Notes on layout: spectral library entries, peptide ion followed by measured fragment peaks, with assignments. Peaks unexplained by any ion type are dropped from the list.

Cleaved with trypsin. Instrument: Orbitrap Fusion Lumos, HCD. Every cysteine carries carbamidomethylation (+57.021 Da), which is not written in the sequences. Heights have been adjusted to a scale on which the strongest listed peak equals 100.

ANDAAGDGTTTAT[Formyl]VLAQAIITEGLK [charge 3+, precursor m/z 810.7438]
186.086	11	b2+
200.101	11	int AQ
271.138	9	int AQA
301.112	40	b3+
313.185	9	int LAQ
317.216	22	y3+
355.123	14	b4-NH3+
372.149	28	b4+
384.222	8	int LAQA
443.186	22	b5+
446.259	16	y4+
477.782	13	y9-H2O++
478.278	12	y9-NH3++
547.306	63	y5+
615.231	8	b7+
660.389	59	y6+
773.302	8	b9+
773.472	83	y7+
844.509	93	y8+
856.337	9	b10-H2O+
955.542	29	y9-NH3+
972.567	75	y9+
1043.603	100	y10+
1156.686	56	y11+
1175.474	10	b13+
1255.755	12	y12+
1274.547	11	b14+
1384.797	11	y13+
1455.835	7	y14+
Certainty: good, 85%

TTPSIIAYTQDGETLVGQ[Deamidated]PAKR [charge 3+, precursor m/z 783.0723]
175.107	20	a2+
175.118	19	y1+
185.091	24	b2-H2O+
280.164	36	int PSI-H2O
298.175	34	int PSI
300.154	20	b3+
411.259	19	int PSII
471.302	55	y4+
645.358	19	int PSIIAY
657.364	97	y6+
750.883	35	y14++
756.431	54	y7+
832.416	100	y15++
867.931	72	y16++
869.516	24	y8+
924.473	53	y17++
924.975	69	y17++ M+1
970.562	36	y9+
1024.532	25	y19++
1073.058	28	y20++
1156.624	31	y11+
1271.652	28	y12+
1500.758	27	y14+
Certainty: good, 95%

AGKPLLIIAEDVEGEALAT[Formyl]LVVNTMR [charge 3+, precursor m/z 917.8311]
175.117	8	y1+
183.147	7	int PL-CO
185.127	4	int IA
186.122	4	int GK
187.069	5	int EG
201.085	4	int AE
211.142	6	int PL
258.106	6	int GEA
316.111	8	int AED
324.226	11	int PLL
407.204	5	y3+
415.179	6	int AEDV
429.195	5	int IAED
437.309	9	int PLLI
521.247	20	y4+
550.393	4	int PLLII
580.378	18	b6+
620.315	39	y5+
693.461	27	b7+
719.383	44	y6+
806.544	22	b8+
832.466	22	y7+
877.582	8	b9+
943.497	18	y8-H2O+
961.508	50	y8+
1006.624	6	b10+
1032.544	100	y9+
1121.650	20	b11+
1145.628	42	y10+
1216.665	22	y11+
1220.720	10	b12+
1345.706	5	y12+
1349.762	8	b13+
1402.729	21	y13+
1531.769	11	y14+
1535.822	5	b15+
1606.858	8	b16+
Certainty: good, 90%

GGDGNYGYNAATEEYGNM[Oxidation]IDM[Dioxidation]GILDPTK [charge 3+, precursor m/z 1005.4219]
199.106	4	int PT
229.117	4	int ID
231.096	5	int TE
248.160	9	y2+
327.200	7	y3-H2O+
335.133	8	int GNY
336.084	5	int DM[Dioxidation]G
345.211	100	y3+
384.113	11	b5-NH3+
401.140	6	b5+
442.226	6	y4-H2O+
449.166	6	int IDM[Dioxidation]G
460.238	36	y4+
547.178	10	b6-NH3+
564.204	6	b6+
573.321	30	y5+
604.196	7	b7-NH3+
743.426	16	y7+
767.262	11	b8-NH3+
881.304	7	b9-NH3+
898.330	8	b9+
906.452	16	y8+
952.337	14	b10-NH3+
969.360	6	b10+
1021.480	58	y9+
1023.371	8	b11-NH3+
1124.425	5	b12-NH3+
1134.562	31	y10+
1270.499	4	b13+
1281.601	9	y11+
1382.507	5	b14-NH3+
1388.657	12	y13-CH4SO+
1452.657	16	y13+
1551.728	5	y14-CH4SO+
1615.728	5	y14+
1616.726	7	y14+ M+1
Certainty: good, 90%